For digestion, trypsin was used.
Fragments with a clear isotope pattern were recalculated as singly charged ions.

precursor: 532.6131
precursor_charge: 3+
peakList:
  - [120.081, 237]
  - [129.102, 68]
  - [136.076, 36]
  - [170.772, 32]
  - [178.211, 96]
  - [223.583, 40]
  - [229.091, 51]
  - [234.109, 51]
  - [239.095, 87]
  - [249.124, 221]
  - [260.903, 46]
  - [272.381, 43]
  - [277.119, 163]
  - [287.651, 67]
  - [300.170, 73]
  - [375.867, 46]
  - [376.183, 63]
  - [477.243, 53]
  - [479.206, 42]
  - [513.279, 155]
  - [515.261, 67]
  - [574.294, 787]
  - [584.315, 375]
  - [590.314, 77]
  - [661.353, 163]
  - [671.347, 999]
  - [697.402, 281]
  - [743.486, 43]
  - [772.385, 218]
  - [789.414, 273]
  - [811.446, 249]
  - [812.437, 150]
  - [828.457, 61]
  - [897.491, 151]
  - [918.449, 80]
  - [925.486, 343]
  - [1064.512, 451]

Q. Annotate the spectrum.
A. y6++ at 287.65; y5+ at 477.24; b4+ at 513.28; y6+ at 574.29; b5+ at 584.32; y7+ at 671.35; b6+ at 697.40; b7+ at 811.45; a8+ at 897.49; b8+ at 925.49

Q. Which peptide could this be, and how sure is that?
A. RINEALNNPPTSGGR
Confidence in the match: 99%
Not ruled out: none in contention